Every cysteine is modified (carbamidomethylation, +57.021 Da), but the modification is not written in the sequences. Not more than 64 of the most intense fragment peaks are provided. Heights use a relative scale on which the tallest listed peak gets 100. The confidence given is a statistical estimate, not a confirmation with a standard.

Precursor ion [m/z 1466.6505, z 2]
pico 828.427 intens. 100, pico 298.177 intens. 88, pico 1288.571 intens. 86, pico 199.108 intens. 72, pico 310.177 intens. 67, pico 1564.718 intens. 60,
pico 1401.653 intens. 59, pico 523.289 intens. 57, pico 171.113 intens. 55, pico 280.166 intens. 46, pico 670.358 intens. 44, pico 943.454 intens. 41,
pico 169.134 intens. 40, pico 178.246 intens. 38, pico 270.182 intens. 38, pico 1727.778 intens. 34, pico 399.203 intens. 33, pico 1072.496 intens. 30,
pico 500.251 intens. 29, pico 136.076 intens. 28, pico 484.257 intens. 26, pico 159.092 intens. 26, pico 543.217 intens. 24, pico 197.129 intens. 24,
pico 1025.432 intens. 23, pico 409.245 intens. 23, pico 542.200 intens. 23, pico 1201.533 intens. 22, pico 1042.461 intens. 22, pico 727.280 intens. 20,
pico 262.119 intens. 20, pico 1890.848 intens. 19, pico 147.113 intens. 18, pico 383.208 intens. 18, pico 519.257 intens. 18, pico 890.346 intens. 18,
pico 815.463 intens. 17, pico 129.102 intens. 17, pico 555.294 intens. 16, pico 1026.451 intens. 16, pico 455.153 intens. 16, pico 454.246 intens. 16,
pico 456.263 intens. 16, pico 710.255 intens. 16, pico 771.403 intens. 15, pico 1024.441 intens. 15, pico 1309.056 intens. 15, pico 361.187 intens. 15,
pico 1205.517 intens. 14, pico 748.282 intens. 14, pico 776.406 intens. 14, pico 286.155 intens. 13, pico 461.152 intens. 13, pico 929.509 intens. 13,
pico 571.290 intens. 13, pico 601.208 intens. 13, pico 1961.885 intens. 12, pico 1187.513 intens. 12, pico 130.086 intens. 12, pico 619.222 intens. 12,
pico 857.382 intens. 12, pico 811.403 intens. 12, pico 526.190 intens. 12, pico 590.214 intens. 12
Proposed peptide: TPVW[Oxidation]AGNDNAYYYLSEEDGTFNVYK
Match confidence: 70%
Fragment annotation: y1-H2O (129.10), y1-NH3 (130.09), imm. Y (136.08), y1 (147.11), imm. W (159.09), internal PV-CO (169.13), a2 (171.11), internal PV (197.13), b2 (199.11), internal FN (262.12), a3 (270.18), b3-H2O (280.17), b3 (298.18), y2 (310.18), internal FNV (361.19), internal PVW[Oxidation] (399.20), y3 (409.25), internal SEED (461.15), b4 (500.25), y4 (523.29), b5 (571.29), y5 (670.36), y6 (771.40), y7-NH3 (811.40), y7 (828.43), b8 (857.38), y8 (943.45), b10-H2O (1024.44), b10-NH3 (1025.43), b10 (1042.46), y9 (1072.50), b11-H2O (1187.51), y10 (1201.53), b11 (1205.52), y11 (1288.57), y22-H2O^2 (1309.06), y12 (1401.65), y13 (1564.72), y14 (1727.78), y15 (1890.85), y16 (1961.89)

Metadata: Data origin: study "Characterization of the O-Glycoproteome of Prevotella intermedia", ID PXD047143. This sample is of Prevotella intermedia ATCC 25611 = DSM 20706 origin. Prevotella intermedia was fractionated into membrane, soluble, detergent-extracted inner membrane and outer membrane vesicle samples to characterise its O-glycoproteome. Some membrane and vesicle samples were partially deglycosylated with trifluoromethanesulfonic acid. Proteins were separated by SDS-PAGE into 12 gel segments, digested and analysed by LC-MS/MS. The sample: strain: ATCC 25611. The proteins underwent trypsin digestion. The experiment used Orbitrap Fusion Lumos as its mass spectrometer.